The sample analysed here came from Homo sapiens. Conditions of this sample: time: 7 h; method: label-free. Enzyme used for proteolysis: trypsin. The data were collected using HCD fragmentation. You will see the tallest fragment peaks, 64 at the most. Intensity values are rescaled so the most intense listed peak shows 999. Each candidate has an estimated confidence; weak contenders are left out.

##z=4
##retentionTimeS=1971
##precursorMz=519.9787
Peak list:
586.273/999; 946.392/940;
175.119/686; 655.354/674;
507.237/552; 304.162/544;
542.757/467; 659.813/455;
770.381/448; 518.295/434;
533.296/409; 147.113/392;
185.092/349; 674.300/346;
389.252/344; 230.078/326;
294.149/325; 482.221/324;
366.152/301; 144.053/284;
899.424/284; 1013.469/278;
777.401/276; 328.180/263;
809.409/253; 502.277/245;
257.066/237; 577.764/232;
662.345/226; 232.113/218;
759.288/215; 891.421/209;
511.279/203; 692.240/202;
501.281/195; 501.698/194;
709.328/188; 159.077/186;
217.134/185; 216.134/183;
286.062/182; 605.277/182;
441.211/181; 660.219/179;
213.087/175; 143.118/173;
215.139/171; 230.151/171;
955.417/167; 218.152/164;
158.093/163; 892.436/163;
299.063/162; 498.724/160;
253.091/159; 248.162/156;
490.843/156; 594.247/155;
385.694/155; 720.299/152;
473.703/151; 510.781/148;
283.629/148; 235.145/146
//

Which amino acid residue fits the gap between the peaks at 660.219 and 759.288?
Observed difference: 99.069. Matching residue: valine (V). Residue mass: 99.068.

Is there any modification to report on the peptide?
Yes, namely oxidation on M1 and carbamidomethylation on C5.

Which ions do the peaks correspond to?
158.093: y1-NH3
159.077: int(SA)
175.119: y1
185.092: b2-CH4SO
215.139: int(TI)
328.180: y5++
385.694: y6++
389.252: y3
441.211: y7-H2O++
498.724: y8-NH3++
507.237: y8++
518.295: y4
542.757: y9++
577.764: y10-NH3++
586.273: y10++
655.354: y5
659.813: y11++
660.219: b5
759.288: b6
770.381: y6
899.424: y7
1013.469: y8

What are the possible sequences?
M[Oxidation]TNHC[Carbamidomethyl]VFSANEDHETIR
Probability: 99%
Other contenders: nothing close